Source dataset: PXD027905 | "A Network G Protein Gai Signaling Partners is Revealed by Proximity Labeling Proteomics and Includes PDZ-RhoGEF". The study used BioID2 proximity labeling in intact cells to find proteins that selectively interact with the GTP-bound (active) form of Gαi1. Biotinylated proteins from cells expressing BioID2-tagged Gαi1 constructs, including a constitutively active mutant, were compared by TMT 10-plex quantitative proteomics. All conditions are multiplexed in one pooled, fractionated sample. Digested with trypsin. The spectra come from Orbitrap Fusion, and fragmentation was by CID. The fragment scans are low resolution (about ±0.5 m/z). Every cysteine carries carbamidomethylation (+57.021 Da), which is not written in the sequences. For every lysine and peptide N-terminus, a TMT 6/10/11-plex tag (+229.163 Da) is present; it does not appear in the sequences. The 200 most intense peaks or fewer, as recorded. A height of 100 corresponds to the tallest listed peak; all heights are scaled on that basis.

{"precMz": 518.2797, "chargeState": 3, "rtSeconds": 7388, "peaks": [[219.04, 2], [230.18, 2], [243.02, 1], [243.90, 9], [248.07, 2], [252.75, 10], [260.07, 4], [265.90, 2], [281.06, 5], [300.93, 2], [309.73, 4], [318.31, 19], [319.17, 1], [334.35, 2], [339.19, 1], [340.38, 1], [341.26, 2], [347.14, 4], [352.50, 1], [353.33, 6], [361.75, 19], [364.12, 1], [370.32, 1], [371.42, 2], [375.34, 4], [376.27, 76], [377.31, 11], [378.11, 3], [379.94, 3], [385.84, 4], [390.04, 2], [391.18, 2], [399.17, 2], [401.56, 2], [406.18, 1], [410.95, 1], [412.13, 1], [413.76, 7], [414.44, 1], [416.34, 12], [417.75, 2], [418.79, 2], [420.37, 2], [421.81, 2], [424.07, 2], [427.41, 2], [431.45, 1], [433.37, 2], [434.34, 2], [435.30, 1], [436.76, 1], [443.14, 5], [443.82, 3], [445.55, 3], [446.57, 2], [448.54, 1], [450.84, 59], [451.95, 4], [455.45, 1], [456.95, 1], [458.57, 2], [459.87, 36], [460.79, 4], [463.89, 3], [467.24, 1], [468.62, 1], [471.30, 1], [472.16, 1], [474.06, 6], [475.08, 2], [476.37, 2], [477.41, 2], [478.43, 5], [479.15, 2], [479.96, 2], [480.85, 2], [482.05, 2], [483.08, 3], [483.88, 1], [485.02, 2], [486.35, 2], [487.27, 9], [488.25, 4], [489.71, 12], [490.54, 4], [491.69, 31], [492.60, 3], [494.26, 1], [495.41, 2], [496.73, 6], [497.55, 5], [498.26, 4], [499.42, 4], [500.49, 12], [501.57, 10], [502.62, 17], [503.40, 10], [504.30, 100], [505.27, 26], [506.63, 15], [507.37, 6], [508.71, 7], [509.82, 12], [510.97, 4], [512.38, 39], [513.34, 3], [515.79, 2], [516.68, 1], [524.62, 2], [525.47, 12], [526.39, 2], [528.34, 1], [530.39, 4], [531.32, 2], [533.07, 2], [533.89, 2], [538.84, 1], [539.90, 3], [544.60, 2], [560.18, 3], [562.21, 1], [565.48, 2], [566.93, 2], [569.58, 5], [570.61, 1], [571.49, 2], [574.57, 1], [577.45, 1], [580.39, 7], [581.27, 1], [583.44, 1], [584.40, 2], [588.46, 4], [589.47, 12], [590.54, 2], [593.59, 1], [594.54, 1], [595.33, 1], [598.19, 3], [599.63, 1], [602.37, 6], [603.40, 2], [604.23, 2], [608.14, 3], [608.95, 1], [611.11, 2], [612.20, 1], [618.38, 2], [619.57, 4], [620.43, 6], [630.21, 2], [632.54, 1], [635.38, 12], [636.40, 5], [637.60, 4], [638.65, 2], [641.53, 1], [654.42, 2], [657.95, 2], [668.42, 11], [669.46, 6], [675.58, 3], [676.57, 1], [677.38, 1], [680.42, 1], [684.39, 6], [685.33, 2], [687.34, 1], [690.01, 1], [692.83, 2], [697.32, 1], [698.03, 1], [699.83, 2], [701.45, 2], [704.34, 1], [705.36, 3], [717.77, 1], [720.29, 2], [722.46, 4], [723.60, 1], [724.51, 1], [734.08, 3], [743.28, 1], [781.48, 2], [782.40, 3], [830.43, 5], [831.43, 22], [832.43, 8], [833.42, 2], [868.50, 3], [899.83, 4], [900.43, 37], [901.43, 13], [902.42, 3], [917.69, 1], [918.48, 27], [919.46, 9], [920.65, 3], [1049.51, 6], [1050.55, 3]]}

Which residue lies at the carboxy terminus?
Lysine [K].

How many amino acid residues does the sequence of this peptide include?
Its length is 9 residues.

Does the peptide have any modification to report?
No.

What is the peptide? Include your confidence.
{"FSGFYSMQK": "firm"}

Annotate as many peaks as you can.
376.27 (y1+), 504.30 (y2+), 252.75 (y2++), 635.38 (y3+), 318.31 (y3++), 722.46 (y4+), 361.75 (y4++), 668.42 (b4+), 831.43 (b5+), 416.34 (b5++), 918.48 (b6+), 459.87 (b6++), 1049.51 (b7+), 525.47 (b7++), 589.47 (b8++), 487.27 (y2-NH3+), 900.43 (b6-H2O+), 450.84 (b6-H2O++), 512.38 (precursor-H2O+++), 488.25 (y2-NH3+ isotope), 505.27 (y2+ isotope), 636.40 (y3+ isotope), 669.46 (b4+ isotope), 723.60 (y4+ isotope), 832.43 (b5+ isotope), 901.43 (b6-H2O+ isotope), 919.46 (b6+ isotope), 1050.55 (b7+ isotope)

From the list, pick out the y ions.
y1, y2, y3 and y4.

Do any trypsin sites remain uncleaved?
The peptide contains none.

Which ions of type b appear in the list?
b4, b5, b6, b7 and b8.